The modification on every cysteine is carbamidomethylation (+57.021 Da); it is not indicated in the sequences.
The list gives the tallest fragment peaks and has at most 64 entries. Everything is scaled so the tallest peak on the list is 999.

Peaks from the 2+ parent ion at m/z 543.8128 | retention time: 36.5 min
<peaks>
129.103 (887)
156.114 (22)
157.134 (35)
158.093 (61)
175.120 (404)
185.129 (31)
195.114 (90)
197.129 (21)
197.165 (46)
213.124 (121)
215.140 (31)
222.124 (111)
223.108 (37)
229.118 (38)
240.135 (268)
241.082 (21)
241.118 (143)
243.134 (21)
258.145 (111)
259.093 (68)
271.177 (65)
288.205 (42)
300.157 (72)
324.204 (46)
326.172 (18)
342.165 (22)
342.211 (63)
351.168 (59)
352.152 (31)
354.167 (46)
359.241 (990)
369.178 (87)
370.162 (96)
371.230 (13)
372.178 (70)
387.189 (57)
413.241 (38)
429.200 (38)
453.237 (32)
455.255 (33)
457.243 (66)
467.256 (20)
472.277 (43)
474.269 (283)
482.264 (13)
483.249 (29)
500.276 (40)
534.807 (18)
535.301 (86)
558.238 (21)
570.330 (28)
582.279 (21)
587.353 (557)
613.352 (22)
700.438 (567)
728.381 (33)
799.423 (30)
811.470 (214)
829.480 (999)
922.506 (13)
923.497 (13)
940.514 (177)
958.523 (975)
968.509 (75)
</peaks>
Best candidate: KEELIDAIR (low); KEEIIDAIR (low)
The I/L forms fit the peaks equally well.
Precursor neutral mass: 1085.611 Da
Interpreted peaks (best match):
- 829.480: y7+
- 359.241: y3+
- 958.523: y8+
- 700.438: y6+
- 587.353: y5+
- 175.120: y1+
- 474.269: y4+
- 240.135: b2-H2O+
- 811.470: y7-H2O+
- 940.514: y8-H2O+
- 241.118: b2-NH3+
- 258.145: b2+
- 370.162: b3-NH3+
- 369.178: b3-H2O+
- 535.301: parent-NH3++
- 300.157: internal IDA
- 372.178: internal EEL
- 259.093: internal EE
- 457.243: y4-NH3+
- 271.177: y2-NH3+
- 342.211: y3-NH3+
- 158.093: y1-NH3+
- 387.189: b3+
- 354.167: internal EEL-H2O
- 472.277: a4+
- 288.205: y2+
- 500.276: b4+
- 229.118: internal ID
- 413.241: internal LIDA
- 157.134: internal AI-CO
- 728.381: b6+
- 215.140: internal EL-CO
- 185.129: internal AI
- 799.423: b7+
- 483.249: b4-NH3+
- 570.330: y5-NH3+
- 613.352: b5+
- 243.134: internal EL
- 241.082: internal EE-H2O
- 534.807: parent-H2O++
- 482.264: b4-H2O+

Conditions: The biological material was derived from Homo sapiens. Fragmentation technique: HCD.